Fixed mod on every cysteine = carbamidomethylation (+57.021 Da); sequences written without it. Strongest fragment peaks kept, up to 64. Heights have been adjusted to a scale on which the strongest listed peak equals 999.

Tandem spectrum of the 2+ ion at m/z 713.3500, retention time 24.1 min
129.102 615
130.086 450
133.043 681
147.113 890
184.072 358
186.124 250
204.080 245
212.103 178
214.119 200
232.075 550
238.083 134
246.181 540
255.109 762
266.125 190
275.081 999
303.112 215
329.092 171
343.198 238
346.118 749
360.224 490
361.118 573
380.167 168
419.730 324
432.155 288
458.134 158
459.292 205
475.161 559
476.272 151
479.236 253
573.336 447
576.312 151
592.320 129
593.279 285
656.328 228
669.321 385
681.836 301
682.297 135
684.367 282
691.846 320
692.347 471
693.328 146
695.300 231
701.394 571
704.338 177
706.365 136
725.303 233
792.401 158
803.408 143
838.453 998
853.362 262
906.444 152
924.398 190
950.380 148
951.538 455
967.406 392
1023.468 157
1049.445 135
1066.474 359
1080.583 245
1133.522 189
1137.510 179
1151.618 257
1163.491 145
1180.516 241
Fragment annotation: y1+ +K = 147.113 | y2+ +V = 246.181 | y3+ +N = 360.224 | y4+ +V = 459.292 | y5+ +N = 573.336 | y6+ +Q = 701.394 | y7+ +H = 838.453 | y7++ = 419.730 | y8+ +L = 951.538 | y8++ = 476.272 | y9+ +E = 1080.583 | y10+ +A = 1151.618 | y10++ = 576.312 | y11++ +C = 656.328 | b2+ +(carb)-AC = 275.081 | b3+ +A = 346.118 | b4+ +E = 475.161 | b6+ +LH = 725.303 | b7+ +Q = 853.362 | b8+ +N = 967.406 | b9+ +V = 1066.474 | b10+ +N = 1180.516 | y1-H2O+ = 129.102 | y1-NH3+ = 130.086 | y3-NH3+ = 343.198 | y6-NH3+ = 684.367 | b8-NH3+ = 950.380 | b9-NH3+ = 1049.445 | b10-NH3+ = 1163.491 | p-H2O++ = 704.338 | internal NV-CO = 186.124 | internal CA-CO = 204.080 | internal NV = 214.119 | internal CA = 232.075 | internal HQ = 266.125 | internal CAE = 361.118 | internal HQN = 380.167 | internal HQNV = 479.236 | immonium C(cam) = 133.043
Match: (carb)-ACAELHQNVNVK
Probability: 99%
Lower-ranked matches: nothing close
Elemental formula: C58H96N20O20S
Error: +1.7 ppm
Bonds covered: 11 of 11
Protein: Vacuolar protein sorting-associated protein 35 (VPS35, Q96QK1)
Location: 285-296
Species: Homo sapiens
Order not shown by the fragments: none

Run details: Source organism: Homo sapiens. Experimental condition: clinical group: histologically normal; time: adult; material: monocytes; extract: basic reversed-phase peptide fractionation; method: basic reversed-phase fractionation, LTQ Orbitrap Elite; fraction: 25. Digestion protease: trypsin. Spectra were acquired by HCD fragmentation.